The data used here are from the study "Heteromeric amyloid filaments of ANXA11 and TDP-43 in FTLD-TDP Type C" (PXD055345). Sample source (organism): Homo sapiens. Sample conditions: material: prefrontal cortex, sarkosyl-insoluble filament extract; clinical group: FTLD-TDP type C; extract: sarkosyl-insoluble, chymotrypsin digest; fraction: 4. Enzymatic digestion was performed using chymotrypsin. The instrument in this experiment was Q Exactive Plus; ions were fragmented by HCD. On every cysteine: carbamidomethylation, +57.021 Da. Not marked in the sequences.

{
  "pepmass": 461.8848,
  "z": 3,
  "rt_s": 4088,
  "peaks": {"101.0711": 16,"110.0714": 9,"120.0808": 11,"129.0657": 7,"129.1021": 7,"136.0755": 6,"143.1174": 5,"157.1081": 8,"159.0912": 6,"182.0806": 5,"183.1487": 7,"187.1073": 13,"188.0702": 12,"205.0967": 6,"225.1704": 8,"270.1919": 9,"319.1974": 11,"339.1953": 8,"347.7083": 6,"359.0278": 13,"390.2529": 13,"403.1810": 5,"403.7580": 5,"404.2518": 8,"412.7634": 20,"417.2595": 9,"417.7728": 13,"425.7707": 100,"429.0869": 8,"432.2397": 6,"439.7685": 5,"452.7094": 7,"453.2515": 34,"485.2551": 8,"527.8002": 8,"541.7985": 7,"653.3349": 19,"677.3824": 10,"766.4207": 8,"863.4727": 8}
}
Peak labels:
ion	m/z
y1+	205.0967
b2+	129.0657
a2+	101.0711
Imm-H	110.0714
Imm-F	120.0808
Imm-W	159.0912
Potential peptides: {"GAVSHSQLHDFW": "60%"}
Observed mass: 1382.633 Da